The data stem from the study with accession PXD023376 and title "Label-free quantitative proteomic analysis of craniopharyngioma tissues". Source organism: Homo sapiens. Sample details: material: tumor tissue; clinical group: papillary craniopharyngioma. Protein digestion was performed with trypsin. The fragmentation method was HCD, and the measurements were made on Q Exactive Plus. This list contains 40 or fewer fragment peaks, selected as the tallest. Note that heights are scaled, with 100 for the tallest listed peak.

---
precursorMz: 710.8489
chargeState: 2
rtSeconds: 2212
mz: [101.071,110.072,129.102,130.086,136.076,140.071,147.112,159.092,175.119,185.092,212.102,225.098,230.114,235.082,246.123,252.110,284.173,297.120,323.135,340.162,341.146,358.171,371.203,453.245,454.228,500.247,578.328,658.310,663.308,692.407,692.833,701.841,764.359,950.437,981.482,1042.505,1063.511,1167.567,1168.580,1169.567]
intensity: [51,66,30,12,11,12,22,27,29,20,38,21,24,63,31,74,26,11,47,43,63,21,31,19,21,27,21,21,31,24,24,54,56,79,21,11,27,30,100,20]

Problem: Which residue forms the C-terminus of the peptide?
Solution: Lysine, i.e. K.

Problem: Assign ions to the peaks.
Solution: 147.112 y1, 284.173 y2, 371.203 y3, 500.247 y4, 663.308 y5, 764.359 y6, 950.437 y7, 1063.511 y8, 230.114 b2, 358.171 b3, 129.102 y1-H2O, 130.086 y1-NH3, 212.102 b2-H2O, 340.162 b3-H2O, 341.146 b3-NH3, 453.245 b4-H2O, 454.228 b4-NH3, 101.071 a1, 701.841 p-H2O++, 225.098 internal SH, 110.072 imm(H), 136.076 imm(Y), 159.092 imm(W)

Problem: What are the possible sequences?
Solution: QTQLWTYESHK [very high]

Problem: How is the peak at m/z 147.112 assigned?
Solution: It is y1 at m/z 147.112: the last residue (K), charge 1+.

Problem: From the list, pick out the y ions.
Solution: y1, y2, y3, y4, y5, y6, y7 and y8.

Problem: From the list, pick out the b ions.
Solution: b2 and b3.